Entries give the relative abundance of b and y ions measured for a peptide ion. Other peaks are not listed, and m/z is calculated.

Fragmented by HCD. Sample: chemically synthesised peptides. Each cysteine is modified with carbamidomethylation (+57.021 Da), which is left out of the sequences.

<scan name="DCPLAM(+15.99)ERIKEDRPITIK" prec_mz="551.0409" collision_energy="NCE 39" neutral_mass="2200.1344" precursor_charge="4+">
<mz>147.113 260.197 276.065 361.245 364.245 421.758 486.280 571.381 572.654 642.700 727.482 822.959 842.509 858.477 915.019</mz>
<intensity>100 21 30 4 6 6 5 4 9 17 7 6 5 27 12</intensity>
<annotation>"y1" "y2" "b2" "y3" "y6^2" "y7^2" "y8^2" "y5" "y14^3" "y16^3" "y6" "y13^2" "y7" "y14^2" "y15^2"</annotation>
</scan>

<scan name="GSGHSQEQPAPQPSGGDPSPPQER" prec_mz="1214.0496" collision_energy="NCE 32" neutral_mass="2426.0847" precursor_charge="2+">
<mz>175.119 304.162 339.141 426.173 529.273 554.232 626.326 683.274 713.358 724.842 808.887 810.410 811.333 908.386 925.437 979.423 982.459 1039.480 1076.476 1113.512 1126.512 1142.023 1204.534 1223.565 1388.619 1448.676 1502.662 1519.714 1616.766 1744.825 1801.774 1873.868</mz>
<intensity>7 3 9 7 3 8 24 16 2 1 1 100 27 3 2 21 1 5 1 1 1 2 13 23 1 23 1 3 25 2 2 1</intensity>
<annotation>"y1" "y2" "b4" "b5" "y4" "b6" "y5" "b7" "y6" "y14^2" "y16^2" "y7" "b8" "b9" "y8" "b10" "y9" "y10" "b11" "y21^2" "y11" "y22^2" "b12" "y12" "b14" "y14" "b16" "y15" "y16" "y17" "b19" "y18"</annotation>
</scan>

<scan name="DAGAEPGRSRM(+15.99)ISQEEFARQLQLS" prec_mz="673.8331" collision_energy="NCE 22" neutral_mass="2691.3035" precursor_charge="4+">
<mz>106.050 187.071 219.134 244.093 315.130 347.193 534.583 577.597 626.620 650.299 674.846 702.332 745.019 774.904 782.713 801.370 825.400 836.087 863.094 865.892</mz>
<intensity>13 6 20 1 1 2 1 5 1 2 28 2 6 3 24 2 100 3 31 6</intensity>
<annotation>"y1" "b2" "y2" "b3" "b4" "y3" "b15^3" "b16^3" "b17^3" "b18^3" "y11^2" "b19^3" "b20^3" "y13^2" "b21^3" "b15^2" "b22^3" "y22^3" "b23^3" "b16^2"</annotation>
</scan>

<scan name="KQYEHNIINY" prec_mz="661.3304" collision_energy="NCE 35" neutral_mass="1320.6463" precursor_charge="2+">
<mz>182.081 257.161 296.124 343.666 400.688 409.208 420.224 457.230 513.772 549.267 570.793 686.326 773.394 800.369 913.453 1026.537 1193.559</mz>
<intensity>21 2 17 20 100 3 2 28 8 4 4 18 2 21 18 8 2</intensity>
<annotation>"y1" "b2" "y2" "b5^2" "b6^2" "y3" "b3" "b7^2" "b8^2" "b4" "b9^2" "b5" "y6" "b6" "b7" "b8" "y9"</annotation>
</scan>

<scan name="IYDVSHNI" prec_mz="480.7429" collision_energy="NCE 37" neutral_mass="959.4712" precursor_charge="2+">
<mz>132.102 246.145 277.155 383.204 392.182 470.236 569.304 684.331 847.394</mz>
<intensity>19 14 10 100 9 46 20 46 29</intensity>
<annotation>"y1" "y2" "b2" "y3" "b3" "y4" "y5" "y6" "y7"</annotation>
</scan>

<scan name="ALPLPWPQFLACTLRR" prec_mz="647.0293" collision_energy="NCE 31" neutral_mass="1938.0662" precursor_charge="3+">
<mz>175.119 185.128 282.181 388.713 395.265 582.819 631.345 724.385 772.911 829.453 877.980 1261.683</mz>
<intensity>3 3 5 1 1 1 46 7 100 6 36 1</intensity>
<annotation>"y1" "b2" "b3" "y6^2" "b4" "y9^2" "y10^2" "y11^2" "y12^2" "y13^2" "y14^2" "y10"</annotation>
</scan>

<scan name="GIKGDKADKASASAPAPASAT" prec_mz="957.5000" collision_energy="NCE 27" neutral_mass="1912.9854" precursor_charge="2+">
<mz>278.135 349.172 356.229 446.225 471.256 517.262 599.351 614.314 615.328 650.846 670.388 685.352 699.373 734.891 772.384 783.418 785.415 808.400 818.936 843.421 862.452 872.447 897.971 913.510 930.453 984.547 1071.579 1129.585 1142.616 1229.648 1244.612 1300.686 1315.649 1397.738 1443.744 1468.775 1615.792</mz>
<intensity>3 3 2 100 8 4 7 51 11 8 4 13 8 39 4 8 14 5 37 3 30 10 60 9 4 7 6 6 13 13 4 65 6 3 4 61 5</intensity>
<annotation>"y3" "y4" "b4" "y5" "b5" "y6" "b6" "y7" "b13^2" "b14^2" "b7" "y8" "b15^2" "b16^2" "y9" "b17^2" "b8" "y18^2" "b18^2" "y10" "b19^2" "y19^2" "b20^2" "b9" "y11" "b10" "b11" "y13" "b12" "b13" "y14" "b14" "y15" "b15" "y16" "b16" "y18"</annotation>
</scan>